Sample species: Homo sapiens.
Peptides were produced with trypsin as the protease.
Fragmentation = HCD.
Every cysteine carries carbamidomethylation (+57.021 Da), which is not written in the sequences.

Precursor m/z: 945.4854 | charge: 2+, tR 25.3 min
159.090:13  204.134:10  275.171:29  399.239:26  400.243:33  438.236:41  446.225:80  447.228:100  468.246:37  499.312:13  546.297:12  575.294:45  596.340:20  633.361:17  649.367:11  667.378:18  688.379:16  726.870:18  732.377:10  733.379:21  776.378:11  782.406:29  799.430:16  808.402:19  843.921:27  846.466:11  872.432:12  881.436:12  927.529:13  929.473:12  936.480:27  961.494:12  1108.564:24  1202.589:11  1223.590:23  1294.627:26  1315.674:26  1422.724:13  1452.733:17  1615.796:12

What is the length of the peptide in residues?
Peptide length = 16 residues.

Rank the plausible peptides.
[Gln->pyro-Glu]-QLKDKADFCIIHYAGK - 99%

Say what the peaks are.
204.13: y2
275.17: y3
438.24: y4
468.25: b4
575.29: y5
596.34: b5
649.37: b6-H2O
667.38: b6
688.38: y6
726.87: b12²⁺
782.41: b7
808.40: b13²⁺
843.92: b14²⁺
872.43: b15²⁺
929.47: b8
936.48: p-H2O²⁺
961.49: y8
1108.56: y9
1202.59: b10
1223.59: y10
1294.63: y11
1315.67: b11
1422.72: y12
1452.73: b12
1615.80: b13

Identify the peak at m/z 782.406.
At m/z 782.406: b7, corresponding to the first 7 residues (QLKDKAD), charge 1+.

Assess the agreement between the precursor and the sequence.
Referenced to the computed m/z of 945.4826, the error is +3.0 ppm.